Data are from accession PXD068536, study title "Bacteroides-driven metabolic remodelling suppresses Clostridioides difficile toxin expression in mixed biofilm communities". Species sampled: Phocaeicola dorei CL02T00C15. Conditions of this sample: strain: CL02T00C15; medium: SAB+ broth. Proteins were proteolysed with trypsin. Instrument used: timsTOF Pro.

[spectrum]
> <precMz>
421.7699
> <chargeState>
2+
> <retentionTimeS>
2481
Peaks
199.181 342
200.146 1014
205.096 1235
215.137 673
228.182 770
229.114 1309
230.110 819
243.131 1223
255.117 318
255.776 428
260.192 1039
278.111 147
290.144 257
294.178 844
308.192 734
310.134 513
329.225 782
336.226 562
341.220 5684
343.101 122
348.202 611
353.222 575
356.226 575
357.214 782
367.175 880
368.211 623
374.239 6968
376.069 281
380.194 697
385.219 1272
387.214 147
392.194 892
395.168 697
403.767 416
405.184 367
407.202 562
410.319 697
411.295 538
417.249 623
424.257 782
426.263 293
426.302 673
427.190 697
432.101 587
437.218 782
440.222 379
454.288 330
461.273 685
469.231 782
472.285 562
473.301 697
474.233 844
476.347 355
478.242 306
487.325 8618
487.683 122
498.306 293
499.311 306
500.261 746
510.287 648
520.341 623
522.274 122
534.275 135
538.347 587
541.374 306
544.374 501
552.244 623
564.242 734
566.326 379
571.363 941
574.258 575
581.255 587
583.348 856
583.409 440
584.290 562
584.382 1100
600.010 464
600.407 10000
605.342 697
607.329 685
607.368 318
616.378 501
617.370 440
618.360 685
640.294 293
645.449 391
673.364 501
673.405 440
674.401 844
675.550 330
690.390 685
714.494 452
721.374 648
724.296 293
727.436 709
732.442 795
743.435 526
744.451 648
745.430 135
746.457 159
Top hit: EILINLK
Certainty: strong
Competing matches: -
Modifications: none
Error: -2.4 ppm
Intensity explained: 42%
Order not shown by the fragments: E1-I2, L6-K7
Ions assigned:
215.137  a2
243.131  b2
260.192  y2
341.220  internal-LIN
356.226  y3-H2O
357.214  y3-NH3
374.239  y3
487.325  y4
566.326  b5-NH3
583.348  b5
600.407  y5